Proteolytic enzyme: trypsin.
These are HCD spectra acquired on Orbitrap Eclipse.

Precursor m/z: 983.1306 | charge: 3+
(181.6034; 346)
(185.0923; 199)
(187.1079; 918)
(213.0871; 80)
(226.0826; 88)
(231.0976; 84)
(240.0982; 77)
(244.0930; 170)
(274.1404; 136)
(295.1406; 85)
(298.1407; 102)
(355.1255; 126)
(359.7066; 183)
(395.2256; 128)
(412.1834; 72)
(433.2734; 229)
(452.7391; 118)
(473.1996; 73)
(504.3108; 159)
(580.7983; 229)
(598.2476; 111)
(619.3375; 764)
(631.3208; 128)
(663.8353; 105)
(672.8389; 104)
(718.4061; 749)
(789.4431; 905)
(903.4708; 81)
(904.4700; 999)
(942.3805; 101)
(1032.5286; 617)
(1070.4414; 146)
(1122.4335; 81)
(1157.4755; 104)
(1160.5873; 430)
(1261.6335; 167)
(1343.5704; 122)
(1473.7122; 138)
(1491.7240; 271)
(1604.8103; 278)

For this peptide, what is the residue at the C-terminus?
That is alanine (A).

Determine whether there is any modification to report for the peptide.
Yes, the peptide has a TMTpro tag on the N-terminus.

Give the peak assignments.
[(185.0923, "int. SP"), (187.1079, "y2"), (213.0871, "int. TE-H2O"), (231.0976, "int. TE"), (244.0930, "int. DQ"), (274.1404, "y3"), (298.1407, "int. PAE"), (412.1834, "int. PAEN"), (433.2734, "b1"), (473.1996, "int. DQQT"), (504.3108, "b2"), (598.2476, "int. PAENGE"), (619.3375, "b3"), (718.4061, "b4"), (789.4431, "b5"), (904.4700, "b6"), (1032.5286, "b7"), (1157.4755, "y11-H2O"), (1160.5873, "b8"), (1261.6335, "b9"), (1343.5704, "y13"), (1473.7122, "b11-H2O"), (1491.7240, "b11"), (1604.8103, "b12")]

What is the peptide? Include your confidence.
[+304.2071]-QADVADQQTTELPAENGETENQSPA, probability 0.99

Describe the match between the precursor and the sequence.
The theoretical value, m/z 983.1290, yields a relative error of +1.6 ppm.

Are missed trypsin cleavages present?
Zero missed sites.

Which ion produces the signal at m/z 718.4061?
m/z 718.4061 is b4: the first 4 residues (QADV), charge 1+.